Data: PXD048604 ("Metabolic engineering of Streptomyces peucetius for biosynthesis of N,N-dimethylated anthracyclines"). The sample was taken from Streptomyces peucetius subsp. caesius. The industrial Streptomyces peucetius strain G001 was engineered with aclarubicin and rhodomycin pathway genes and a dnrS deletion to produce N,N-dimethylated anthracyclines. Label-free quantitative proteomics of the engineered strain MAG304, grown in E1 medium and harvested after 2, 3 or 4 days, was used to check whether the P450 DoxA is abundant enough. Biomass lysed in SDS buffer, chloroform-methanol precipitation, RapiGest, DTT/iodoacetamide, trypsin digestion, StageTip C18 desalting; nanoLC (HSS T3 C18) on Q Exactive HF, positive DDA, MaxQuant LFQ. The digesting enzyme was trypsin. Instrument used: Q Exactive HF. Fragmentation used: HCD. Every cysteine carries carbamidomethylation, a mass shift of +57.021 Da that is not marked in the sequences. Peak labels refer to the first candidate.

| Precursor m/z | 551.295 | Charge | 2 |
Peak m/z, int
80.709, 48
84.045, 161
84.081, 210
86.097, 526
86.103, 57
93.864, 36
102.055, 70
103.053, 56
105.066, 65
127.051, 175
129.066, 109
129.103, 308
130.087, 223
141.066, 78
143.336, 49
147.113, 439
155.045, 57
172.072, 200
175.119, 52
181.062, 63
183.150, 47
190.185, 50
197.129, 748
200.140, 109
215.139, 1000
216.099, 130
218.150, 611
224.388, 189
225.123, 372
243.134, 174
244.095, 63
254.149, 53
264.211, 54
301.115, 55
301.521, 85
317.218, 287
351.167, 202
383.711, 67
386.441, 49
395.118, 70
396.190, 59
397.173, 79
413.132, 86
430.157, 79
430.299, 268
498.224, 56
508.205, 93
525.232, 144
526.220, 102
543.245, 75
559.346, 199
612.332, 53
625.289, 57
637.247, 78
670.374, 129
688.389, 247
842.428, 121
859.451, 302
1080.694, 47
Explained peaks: 147.113 [y1] | 218.150 [y2] | 317.218 [y3] | 430.299 [y4] | 559.346 [y5] | 688.389 [y6] | 859.451 [y8] | 243.134 [b2] | 543.245 [b5] | 129.103 [y1-H2O] | 130.087 [y1-NH3] | 200.140 [y2-H2O] | 670.374 [y6-H2O] | 842.428 [y8-NH3] | 225.123 [b2-H2O] | 396.190 [b4-H2O] | 397.173 [b4-NH3] | 525.232 [b5-H2O] | 526.220 [b5-NH3] | 102.055 [a1] | 215.139 [a2] | 172.072 [int(GN)] | 216.099 [int(NE-CO)] | 244.095 [int(NE)] | 301.115 [int(GNE)] | 430.157 [int(GNEE)] | 84.045 [imm. E-H2O] | 84.081 [imm. K-NH3] | 86.097 [imm. L/I]
Matches: {"ELGNEELVAK": "almost certain, 99%"}
Theoretical neutral mass: 1100.5714 Da
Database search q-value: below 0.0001
Species: Streptomyces peucetius
Residues the ladder does not order: E1-L2, G3-N4